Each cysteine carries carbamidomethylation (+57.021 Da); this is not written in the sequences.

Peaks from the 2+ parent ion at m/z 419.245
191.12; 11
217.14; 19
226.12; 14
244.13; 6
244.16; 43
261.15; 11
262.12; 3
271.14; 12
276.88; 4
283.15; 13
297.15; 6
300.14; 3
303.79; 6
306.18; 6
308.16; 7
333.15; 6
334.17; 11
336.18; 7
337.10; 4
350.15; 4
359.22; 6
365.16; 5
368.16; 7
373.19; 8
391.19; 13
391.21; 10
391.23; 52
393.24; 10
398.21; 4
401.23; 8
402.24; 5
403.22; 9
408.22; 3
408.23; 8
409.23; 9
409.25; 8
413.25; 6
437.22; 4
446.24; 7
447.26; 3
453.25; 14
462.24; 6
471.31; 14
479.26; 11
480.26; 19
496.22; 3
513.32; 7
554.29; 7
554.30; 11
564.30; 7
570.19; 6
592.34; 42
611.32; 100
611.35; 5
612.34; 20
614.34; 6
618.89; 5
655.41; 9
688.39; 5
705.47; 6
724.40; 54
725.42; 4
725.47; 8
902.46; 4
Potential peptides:
* LLGYFPK - 99%
Matched intensity: 36%
Bond coverage: 5 of 6
Protein: Siroheme biosynthesis protein met8 (met8, O14172)
Residues: 218-224
Protein's organism: Schizosaccharomyces pombe
Precursor neutral mass: 836.475 Da
Ion assignments: 244.16 = y2, 391.23 = y3, 554.30 = y4, 611.32 = y5, 724.40 = y6, 447.26 = b4, 334.17 = internal-LGY

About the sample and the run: The sample was taken from Schizosaccharomyces pombe 927. Recorded for this sample: material: mitochondria; extract: anti-cMyc immunoprecipitate. Digested with trypsin. The data come from timsTOF Pro.